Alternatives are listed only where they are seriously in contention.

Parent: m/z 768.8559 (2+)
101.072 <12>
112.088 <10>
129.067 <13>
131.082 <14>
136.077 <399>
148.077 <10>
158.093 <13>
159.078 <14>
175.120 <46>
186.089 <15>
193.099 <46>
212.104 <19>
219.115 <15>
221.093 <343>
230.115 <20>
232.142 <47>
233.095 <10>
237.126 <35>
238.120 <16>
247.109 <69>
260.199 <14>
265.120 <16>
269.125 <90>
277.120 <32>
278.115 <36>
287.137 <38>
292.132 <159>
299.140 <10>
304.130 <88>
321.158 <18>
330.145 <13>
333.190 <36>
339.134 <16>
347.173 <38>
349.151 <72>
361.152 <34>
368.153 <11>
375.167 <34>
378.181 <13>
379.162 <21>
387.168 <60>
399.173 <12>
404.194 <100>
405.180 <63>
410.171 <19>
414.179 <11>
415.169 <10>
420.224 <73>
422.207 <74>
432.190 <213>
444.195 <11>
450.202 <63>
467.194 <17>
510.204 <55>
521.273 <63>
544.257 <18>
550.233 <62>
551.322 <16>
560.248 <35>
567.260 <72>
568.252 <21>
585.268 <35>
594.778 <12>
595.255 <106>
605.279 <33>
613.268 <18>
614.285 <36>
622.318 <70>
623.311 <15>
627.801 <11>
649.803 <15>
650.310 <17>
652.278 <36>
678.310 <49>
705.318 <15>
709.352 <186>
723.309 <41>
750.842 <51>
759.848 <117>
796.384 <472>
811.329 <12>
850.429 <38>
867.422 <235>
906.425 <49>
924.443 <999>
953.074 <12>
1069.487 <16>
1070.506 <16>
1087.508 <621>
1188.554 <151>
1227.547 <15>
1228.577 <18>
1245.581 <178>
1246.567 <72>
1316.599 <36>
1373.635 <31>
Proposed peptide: YGAGTYGASSTTSTGR, confident
Chemical formula: C63H97N19O26; Backbone bonds with an ion: 15 of 15; Residues whose order the peaks leave open: none
Peak assignments: y1 = 175.120, y2 = 232.142, y3 = 333.190, y4 = 420.224, y5 = 521.273, y6 = 622.318, y7 = 709.352, y8 = 796.384, y9 = 867.422, y10 = 924.443, y11 = 1087.508, y11^2 = 544.257, y12 = 1188.554, y12^2 = 594.778, y13 = 1245.581, y15 = 1373.635, b2 = 221.093, b3 = 292.132, b4 = 349.151, b5 = 450.202, b6 = 613.268, y1-17 = 158.093, y10-18 = 906.425, y11-18 = 1069.487, y13-18^2 = 614.285, y14-18^2 = 649.803, y15-18^2 = 678.310, b5-18 = 432.190, b6-18 = 595.255, b7-18 = 652.278, b8-18 = 723.309, a2 = 193.099, a4 = 321.158, a5 = 422.207, a6 = 585.268, prec-18^2 = 759.848, GA-28 internal = 101.072, GA internal = 129.067, GT-28 internal = 131.082, GT internal = 159.078, GAG internal = 186.089, AGT-18 internal = 212.104, AGT internal = 230.115, TY-28 internal = 237.126, TY-18 internal = 247.109, TY internal = 265.120, GAGT internal = 287.137, GTYG internal = 379.162, immonium R-17 = 112.088, immonium Y = 136.077, y14-18^2 M+1 = 650.310

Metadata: The sample was prepared from Homo sapiens. Sample conditions: method: Q Exactive, LC-MS/MS. Precursor fragmentation: HCD.